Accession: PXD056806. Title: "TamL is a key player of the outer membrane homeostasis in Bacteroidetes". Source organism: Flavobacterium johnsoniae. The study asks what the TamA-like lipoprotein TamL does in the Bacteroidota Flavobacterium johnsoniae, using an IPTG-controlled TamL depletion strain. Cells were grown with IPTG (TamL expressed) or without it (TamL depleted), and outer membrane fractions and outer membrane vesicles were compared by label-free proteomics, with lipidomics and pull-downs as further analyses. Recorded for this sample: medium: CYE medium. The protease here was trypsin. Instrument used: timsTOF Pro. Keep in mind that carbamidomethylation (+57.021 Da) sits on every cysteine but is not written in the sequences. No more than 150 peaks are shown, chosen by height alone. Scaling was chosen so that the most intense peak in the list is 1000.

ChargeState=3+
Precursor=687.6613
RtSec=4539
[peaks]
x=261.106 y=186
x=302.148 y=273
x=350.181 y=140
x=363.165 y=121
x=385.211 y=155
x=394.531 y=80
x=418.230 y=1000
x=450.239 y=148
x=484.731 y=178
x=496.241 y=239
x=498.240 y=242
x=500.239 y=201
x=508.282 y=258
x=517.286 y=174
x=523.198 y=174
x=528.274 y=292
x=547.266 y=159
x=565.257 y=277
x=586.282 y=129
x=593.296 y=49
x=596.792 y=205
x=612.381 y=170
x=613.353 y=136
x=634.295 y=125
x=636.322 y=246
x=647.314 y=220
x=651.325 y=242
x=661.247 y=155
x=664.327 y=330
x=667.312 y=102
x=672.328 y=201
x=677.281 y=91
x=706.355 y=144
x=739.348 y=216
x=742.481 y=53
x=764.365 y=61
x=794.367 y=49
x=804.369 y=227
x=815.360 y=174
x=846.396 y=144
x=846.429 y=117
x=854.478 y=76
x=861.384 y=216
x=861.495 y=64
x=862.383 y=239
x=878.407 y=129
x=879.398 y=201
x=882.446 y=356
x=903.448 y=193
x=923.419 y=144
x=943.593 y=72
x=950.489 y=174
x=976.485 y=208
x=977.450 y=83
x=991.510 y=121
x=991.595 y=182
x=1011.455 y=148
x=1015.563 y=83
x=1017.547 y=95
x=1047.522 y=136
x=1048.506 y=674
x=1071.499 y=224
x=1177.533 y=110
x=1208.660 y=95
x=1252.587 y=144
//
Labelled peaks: int. SQF at 363.165 | y_4 at 418.230 | y_9^2 at 496.241 | b_5 at 565.257 | b_6-NH3 at 647.314 | b_6 at 664.327 | y_7 at 764.365 | b_7-NH3 at 794.367 | y_8-NH3 at 861.384 | y_8-NH3+i at 862.383 | y_8 at 878.407 | b_8 at 882.446 | y_10 at 1048.506
Candidates, best first: {"TTSQFVFAMGLNNTMVDGK": 0.85}
Modifications: none
Calculated monoisotopic mass: 2059.9707 Da
Backbone bonds with an ion: 8 of 18
From protein: Outer membrane protein beta-barrel domain-containing protein (Fjoh_1789, A5FIZ8)
Residues: 134-152
Observed mass: 2059.962 Da